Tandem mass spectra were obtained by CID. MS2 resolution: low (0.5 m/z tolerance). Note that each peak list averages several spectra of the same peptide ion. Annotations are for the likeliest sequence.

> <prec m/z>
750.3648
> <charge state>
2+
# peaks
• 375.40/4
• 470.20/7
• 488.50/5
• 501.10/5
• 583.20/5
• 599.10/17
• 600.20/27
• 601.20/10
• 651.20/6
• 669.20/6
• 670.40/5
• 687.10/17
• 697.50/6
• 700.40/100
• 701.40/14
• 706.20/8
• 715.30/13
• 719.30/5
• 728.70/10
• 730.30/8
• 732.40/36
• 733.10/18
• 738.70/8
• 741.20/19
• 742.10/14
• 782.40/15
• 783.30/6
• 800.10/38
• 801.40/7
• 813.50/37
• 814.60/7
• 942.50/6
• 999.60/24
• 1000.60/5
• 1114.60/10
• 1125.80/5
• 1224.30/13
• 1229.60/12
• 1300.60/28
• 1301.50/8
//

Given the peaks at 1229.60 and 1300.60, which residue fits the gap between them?
Gap 71.00: alanine (A), residue mass 71.04.

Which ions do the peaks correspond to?
m/z 375.40: y3 +VEK
m/z 488.50: y4 +L
m/z 700.40: y6 +PD
m/z 813.50: y7 +I
m/z 942.50: y8 +E
m/z 999.60: y9 +G
m/z 1114.60: y10 +D
m/z 1229.60: y11 +D
m/z 1300.60: y12 +A
m/z 715.30: y13++ +Q
m/z 501.10: b5
m/z 669.20: b7-H2O
m/z 782.40: b8-H2O
m/z 741.20: p-H2O++
m/z 701.40: y6 13C
m/z 814.60: y7 13C
m/z 1000.60: y9 13C
m/z 1301.50: y12 13C

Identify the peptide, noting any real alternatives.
{"AQADDGEIPDLVEK": "very strong, 99%"}

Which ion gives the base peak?
For m/z 700.40, the assignment is y6: the last 6 residues (PDLVEK), charge 1+.